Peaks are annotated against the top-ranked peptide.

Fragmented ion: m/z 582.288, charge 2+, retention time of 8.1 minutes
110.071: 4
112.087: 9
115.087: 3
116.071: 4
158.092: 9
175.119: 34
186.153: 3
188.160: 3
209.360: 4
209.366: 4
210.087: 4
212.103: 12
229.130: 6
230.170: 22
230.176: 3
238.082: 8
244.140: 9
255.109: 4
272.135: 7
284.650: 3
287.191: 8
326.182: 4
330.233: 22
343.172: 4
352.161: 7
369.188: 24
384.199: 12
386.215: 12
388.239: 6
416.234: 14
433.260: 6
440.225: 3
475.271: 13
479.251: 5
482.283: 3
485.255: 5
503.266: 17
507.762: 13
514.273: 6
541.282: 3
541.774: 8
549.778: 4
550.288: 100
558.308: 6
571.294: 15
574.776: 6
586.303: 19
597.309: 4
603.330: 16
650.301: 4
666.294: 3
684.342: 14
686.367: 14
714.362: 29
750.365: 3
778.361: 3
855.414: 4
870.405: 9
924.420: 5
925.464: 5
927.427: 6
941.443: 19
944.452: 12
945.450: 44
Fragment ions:
R-NH3 immonium 112.09
y1-NH3 158.09
y1 175.12
intact tag 230.17
y2-NH3 272.14
b1 287.19
y3-NH3 369.19
y3 386.22
a2 388.24
b2 416.23
a3 475.27
b3-H2O 485.26
b3 503.27
y4 514.27
precursor-CH4SO 2+ 550.29
b4-CH4SO 586.30
y5-CH4SO 597.31
b4 650.30
y6-CH4SO 684.34
b5-CH4SO 714.36
a5 750.37
b5 778.36
b7-CH4SO 925.46
Best match: (tmt)-GESM(ox)QPNR
Confidence: 99%
Elemental formula: C43[13C]4H79N14[15N]O17S
Calculated monoisotopic mass: 1162.5604 Da
Backbone bonds with an ion: 6 of 7
Precursor neutral mass: 1162.561 Da

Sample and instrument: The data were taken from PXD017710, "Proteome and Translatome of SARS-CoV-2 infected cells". Source organism: Homo sapiens. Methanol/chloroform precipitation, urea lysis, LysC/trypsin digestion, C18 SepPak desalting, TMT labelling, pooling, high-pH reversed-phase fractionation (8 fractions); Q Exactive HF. Sample details: run type: fraction series; material: cells; fraction: 2. The peptides result from digestion with trypsin. Mass spectrometer Q Exactive HF, fragmentation HCD.